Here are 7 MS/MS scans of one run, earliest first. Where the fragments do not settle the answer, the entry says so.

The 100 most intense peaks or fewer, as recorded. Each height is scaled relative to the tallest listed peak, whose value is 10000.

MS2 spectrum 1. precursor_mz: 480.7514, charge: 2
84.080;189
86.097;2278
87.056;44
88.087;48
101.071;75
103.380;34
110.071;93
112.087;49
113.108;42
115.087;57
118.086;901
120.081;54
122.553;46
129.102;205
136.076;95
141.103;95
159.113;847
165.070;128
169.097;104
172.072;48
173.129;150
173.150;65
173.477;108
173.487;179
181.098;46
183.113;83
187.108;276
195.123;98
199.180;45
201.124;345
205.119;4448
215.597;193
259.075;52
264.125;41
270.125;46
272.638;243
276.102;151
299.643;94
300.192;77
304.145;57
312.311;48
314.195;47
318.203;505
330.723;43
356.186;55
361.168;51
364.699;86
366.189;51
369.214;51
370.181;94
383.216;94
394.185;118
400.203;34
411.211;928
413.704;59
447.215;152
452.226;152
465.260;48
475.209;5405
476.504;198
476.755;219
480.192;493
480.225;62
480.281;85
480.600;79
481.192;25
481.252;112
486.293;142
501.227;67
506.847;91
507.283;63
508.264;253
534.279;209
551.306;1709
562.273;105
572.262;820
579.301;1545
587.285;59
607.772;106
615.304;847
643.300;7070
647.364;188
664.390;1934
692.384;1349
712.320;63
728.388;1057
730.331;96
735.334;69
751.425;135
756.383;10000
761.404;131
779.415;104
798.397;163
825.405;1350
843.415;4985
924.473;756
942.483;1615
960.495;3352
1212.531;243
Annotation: 118.086 y1; 205.119 y2; 318.203 y3; 486.293 y5; 304.145 b2; 361.168 b3; 475.209 b4; 572.262 b5; 643.300 b6; 756.383 b7; 843.415 b8; 187.108 y2-H2O; 300.192 y3-H2O; 411.211 b4-CH4SO; 508.264 b5-CH4SO; 579.301 b6-CH4SO; 692.384 b7-CH4SO; 370.181 b7-NH3++; 779.415 b8-CH4SO; 825.405 b8-H2O; 447.215 a4; 615.304 a6; 728.388 a7; 960.495 parent; 141.103 int PA-CO; 169.097 int PA; 172.072 int GN; 173.129 int LS-CO; 183.113 int LS-H2O; 201.124 int LS; 369.214 int PALS; 86.097 immonium L/I; 87.056 immonium N; 112.087 immonium R-NH3
First choice: RM[+15.9949]GNPALSV
Assignment confidence: 99%

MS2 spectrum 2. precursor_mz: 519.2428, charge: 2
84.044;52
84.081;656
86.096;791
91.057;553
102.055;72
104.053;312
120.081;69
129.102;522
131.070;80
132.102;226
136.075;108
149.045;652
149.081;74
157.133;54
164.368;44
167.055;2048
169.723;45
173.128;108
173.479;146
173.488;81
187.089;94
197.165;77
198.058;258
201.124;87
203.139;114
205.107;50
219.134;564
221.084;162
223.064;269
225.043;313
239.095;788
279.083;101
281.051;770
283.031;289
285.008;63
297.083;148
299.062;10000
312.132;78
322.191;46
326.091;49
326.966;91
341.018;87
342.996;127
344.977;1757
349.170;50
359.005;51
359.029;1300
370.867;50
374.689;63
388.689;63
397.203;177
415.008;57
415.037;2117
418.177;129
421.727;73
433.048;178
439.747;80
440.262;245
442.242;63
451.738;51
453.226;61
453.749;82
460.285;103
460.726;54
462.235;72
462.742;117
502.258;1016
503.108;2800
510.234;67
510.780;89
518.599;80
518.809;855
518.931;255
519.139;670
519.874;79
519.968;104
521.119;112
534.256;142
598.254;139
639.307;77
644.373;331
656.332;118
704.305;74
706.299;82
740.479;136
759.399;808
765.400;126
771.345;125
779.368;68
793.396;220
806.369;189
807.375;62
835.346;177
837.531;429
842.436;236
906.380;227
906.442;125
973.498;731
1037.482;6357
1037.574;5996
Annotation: 132.102 y1; 203.139 y2; 644.373 y6; 759.399 y7; 906.442 y8; 279.083 b2; 706.299 b6; 835.346 b7; 418.177 b7++; 906.380 b8; 842.436 y8-CH4SO; 771.345 b7-CH4SO; 510.234 parent-H2O++; 1037.482 parent; 84.044 immonium E-H2O; 86.096 immonium L/I; 102.055 immonium E; 104.053 immonium M
First choice: MM[+15.9949]DGRVEAI
Assignment confidence: 60%
Also possible: M[+15.9949]MDGRVEAI 30%
Too few site-determining ions to place the modification firmly.

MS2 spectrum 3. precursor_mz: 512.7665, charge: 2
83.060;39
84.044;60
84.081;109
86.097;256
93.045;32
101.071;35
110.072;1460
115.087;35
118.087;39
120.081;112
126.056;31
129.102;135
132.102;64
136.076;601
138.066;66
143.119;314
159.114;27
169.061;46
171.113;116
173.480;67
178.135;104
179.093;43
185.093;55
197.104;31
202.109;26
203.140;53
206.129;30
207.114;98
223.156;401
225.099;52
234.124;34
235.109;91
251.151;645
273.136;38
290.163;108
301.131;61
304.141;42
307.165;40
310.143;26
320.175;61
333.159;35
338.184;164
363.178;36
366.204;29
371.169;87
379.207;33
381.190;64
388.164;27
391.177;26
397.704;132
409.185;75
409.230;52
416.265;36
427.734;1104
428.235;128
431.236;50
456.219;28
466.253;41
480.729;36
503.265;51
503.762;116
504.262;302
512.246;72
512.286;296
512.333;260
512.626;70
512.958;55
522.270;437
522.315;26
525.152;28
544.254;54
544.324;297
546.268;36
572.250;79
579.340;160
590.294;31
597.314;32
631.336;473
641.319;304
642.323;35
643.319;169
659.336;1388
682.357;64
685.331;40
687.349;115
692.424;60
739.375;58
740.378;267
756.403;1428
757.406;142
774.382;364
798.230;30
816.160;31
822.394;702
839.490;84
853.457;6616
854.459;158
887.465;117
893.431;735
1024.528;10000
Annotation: 132.102 y1; 203.140 y2; 366.204 y3; 503.265 y4; 590.294 y5; 687.349 y6; 774.382 y7; 887.465 y8; 251.151 b2; 338.184 b3; 522.270 b5; 822.394 b7; 893.431 b8; 320.175 b3-H2O; 504.262 b5-H2O; 641.319 b6-H2O; 223.156 a2; 503.762 parent-H2O++; 1024.528 parent; 388.164 int SHY; 409.185 int SPSH; 86.097 immonium L/I; 110.072 immonium H; 136.076 immonium Y; 642.323 b6-H2O isotope
First choice: HLSPSHYAL
Assignment confidence: 99%
Likely also present: GQFIGPHRI [z=2] - 333.159 b3; 522.315 y4; 579.340 y5; 692.424 y6; 839.490 y7

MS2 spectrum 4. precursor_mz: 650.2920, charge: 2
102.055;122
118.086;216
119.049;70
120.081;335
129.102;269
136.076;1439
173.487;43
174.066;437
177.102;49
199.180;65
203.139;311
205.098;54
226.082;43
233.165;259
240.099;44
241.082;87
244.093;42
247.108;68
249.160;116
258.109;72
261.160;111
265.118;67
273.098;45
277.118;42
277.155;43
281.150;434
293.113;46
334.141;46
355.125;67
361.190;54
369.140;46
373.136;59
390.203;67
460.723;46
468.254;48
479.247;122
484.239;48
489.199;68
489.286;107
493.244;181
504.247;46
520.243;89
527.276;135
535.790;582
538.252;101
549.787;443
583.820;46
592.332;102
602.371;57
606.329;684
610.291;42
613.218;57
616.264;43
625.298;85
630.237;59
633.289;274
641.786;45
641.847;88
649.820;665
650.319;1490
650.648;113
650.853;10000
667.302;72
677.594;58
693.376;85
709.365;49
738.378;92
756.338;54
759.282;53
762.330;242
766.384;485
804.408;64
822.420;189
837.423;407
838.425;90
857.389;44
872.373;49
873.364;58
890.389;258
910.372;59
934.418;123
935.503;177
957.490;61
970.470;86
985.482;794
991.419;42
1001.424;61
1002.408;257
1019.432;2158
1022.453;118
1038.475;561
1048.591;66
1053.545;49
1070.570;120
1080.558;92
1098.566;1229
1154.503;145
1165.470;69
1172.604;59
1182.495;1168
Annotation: 118.086 y1; 281.150 y2; 538.252 y4; 910.372 y7; 261.160 b2; 390.203 b3; 504.247 b4; 633.289 b5; 762.330 b6; 890.389 b7; 1019.432 b8; 1182.495 b9; 520.243 y4-H2O; 616.264 b5-NH3; 872.373 b7-H2O; 873.364 b7-NH3; 1001.424 b8-H2O; 1002.408 b8-NH3; 1165.470 b9-NH3; 233.165 a2; 1154.503 a9; 226.082 int EN-H2O; 240.099 int EQ-H2O; 244.093 int EN; 258.109 int EQ; 265.118 int EY-CO; 293.113 int EY; 355.125 int ENE-H2O; 373.136 int ENE; 102.055 immonium E; 120.081 immonium F; 136.076 immonium Y
First choice: FIENEEQEYV
Assignment confidence: 99%
Likely also present: KTMKGFEYILA [z=2] - 203.139 y2; 361.190 b3; 489.286 b4; 693.376 b6; 822.420 b7; 985.482 b8; 1098.566 b9; 1172.604 y10

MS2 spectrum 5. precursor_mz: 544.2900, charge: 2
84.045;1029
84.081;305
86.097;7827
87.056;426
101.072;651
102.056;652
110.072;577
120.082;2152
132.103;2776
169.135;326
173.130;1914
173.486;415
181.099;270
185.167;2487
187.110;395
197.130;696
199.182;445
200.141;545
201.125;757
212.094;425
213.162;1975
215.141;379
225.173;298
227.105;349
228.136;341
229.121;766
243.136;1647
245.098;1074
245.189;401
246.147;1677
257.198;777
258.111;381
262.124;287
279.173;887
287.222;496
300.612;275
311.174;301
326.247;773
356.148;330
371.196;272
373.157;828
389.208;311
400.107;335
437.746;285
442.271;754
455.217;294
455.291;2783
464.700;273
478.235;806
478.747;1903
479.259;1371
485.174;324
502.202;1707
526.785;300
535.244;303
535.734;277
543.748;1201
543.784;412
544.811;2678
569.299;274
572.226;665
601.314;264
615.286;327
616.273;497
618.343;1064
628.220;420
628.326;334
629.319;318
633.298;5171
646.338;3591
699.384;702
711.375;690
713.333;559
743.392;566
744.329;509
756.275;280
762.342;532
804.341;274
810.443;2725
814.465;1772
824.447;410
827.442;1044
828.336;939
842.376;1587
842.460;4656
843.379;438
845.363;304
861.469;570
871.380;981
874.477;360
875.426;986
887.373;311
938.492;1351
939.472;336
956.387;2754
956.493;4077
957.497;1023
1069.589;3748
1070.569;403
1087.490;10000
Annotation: 132.103 y1; 389.208 y3; 633.298 y5; 762.342 y6; 875.426 y7; 213.162 b2; 326.247 b3; 455.291 b4; 699.384 b6; 827.442 b7; 956.493 b8; 243.136 y2-H2O; 371.196 y3-H2O; 569.299 y5-CH4SO; 615.286 y5-H2O; 616.273 y5-NH3; 744.329 y6-H2O; 185.167 a2; 373.157 int PM[+15.9949]Q; 502.202 int EPM[+15.9949]Q; 84.045 immonium E-H2O; 86.097 immonium L/I; 101.072 immonium Q; 102.056 immonium E; 957.497 b8 isotope
First choice: VILEPM[+15.9949]QEL
Assignment confidence: 99%

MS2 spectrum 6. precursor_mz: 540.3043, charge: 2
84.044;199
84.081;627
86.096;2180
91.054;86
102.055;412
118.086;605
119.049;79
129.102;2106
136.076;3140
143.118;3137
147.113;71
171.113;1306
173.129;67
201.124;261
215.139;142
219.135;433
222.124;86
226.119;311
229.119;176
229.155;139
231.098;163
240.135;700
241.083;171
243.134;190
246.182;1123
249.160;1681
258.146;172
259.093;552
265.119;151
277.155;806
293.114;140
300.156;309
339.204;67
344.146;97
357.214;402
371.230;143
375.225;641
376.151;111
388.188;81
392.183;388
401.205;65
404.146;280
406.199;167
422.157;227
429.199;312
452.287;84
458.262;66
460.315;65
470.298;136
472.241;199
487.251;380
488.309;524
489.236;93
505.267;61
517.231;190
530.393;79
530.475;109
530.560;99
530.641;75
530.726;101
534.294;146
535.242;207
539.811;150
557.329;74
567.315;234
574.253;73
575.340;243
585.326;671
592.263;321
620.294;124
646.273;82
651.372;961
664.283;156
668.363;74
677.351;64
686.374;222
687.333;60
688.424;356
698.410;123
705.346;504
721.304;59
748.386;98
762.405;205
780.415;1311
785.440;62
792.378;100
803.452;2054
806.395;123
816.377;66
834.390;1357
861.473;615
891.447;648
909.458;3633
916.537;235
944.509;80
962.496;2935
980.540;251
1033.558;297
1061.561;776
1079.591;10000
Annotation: 118.086 y1; 219.135 y2; 460.315 y4; 575.340 y5; 688.424 y6; 803.452 y7; 916.537 y8; 277.155 b2; 392.183 b3; 505.267 b4; 620.294 b5; 748.386 b6; 861.473 b7; 201.124 y2-H2O; 557.329 y5-H2O; 785.440 y7-H2O; 487.251 b4-H2O; 944.509 b8-H2O; 249.160 a2; 344.146 int DLD; 357.214 int LDK; 458.262 int DKIT; 470.298 int LDKI; 472.241 int DLDK; 84.081 immonium K-NH3; 86.096 immonium L/I; 136.076 immonium Y
First choice: YLDLDKITV
Assignment confidence: 99%
Likely also present: GLEEYLEKV [z=2] - 171.113 b2; 246.182 y2; 300.156 b3; 375.225 y3; 429.199 b4; 488.309 y4; 592.263 b5; 651.372 y5; 705.346 b6; 780.415 y6; 834.390 b7; 909.458 y7

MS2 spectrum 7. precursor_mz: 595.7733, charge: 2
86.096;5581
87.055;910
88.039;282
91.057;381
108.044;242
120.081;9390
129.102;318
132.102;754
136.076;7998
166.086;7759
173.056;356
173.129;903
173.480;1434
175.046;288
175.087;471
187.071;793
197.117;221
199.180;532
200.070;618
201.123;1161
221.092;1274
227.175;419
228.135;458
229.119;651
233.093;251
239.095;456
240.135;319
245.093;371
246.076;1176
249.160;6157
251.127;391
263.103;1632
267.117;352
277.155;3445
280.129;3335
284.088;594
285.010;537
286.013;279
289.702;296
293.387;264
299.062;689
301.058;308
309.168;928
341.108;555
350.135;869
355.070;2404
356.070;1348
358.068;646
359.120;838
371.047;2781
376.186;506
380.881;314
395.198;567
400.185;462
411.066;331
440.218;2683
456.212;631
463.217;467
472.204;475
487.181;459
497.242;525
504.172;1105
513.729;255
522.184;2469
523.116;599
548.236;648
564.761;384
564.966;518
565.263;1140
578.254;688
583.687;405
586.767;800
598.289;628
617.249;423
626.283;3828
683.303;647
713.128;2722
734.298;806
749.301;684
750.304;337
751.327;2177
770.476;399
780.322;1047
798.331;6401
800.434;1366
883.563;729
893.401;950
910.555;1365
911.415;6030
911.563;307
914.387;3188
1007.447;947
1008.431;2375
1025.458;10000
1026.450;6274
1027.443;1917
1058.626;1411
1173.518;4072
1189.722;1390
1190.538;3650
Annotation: 166.086 y1; 280.129 y2; 565.263 y5; 751.327 y7; 914.387 y8; 277.155 b2; 440.218 b3; 497.242 b4; 626.283 b5; 683.303 b6; 798.331 b7; 911.415 b8; 1025.458 b9; 263.103 y2-NH3; 376.186 y3-NH3; 548.236 y5-NH3; 734.298 y7-NH3; 780.322 b7-H2O; 893.401 b8-H2O; 1007.447 b9-H2O; 1008.431 b9-NH3; 249.160 a2; 598.289 a5; 586.767 parent-H2O++; 1190.538 parent; 173.056 int GD; 187.071 int GE; 201.123 int DL-CO; 221.092 int YG; 228.135 int LN; 229.119 int DL; 350.135 int YGE; 359.120 int GEGD; 400.185 int GDLN; 463.217 int LYGE; 86.096 immonium L/I; 87.055 immonium N; 88.039 immonium D; 120.081 immonium F; 136.076 immonium Y
First choice: YLYGEGDLNF
Assignment confidence: 99%

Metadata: The specimen is from Homo sapiens. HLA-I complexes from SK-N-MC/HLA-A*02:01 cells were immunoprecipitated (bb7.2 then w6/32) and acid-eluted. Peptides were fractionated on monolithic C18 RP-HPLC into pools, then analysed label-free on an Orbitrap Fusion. The sample: run type: fraction series; strain: SK-N-MC expressing HLA-A*02:01; material: cells; health: Ewing sarcoma; treatment: untreated; extract: HLA class I peptides (bb7.2 immunoprecipitation); fraction: 7. The peptides were not produced by a protease digestion step. Acquisition was done on Orbitrap Fusion.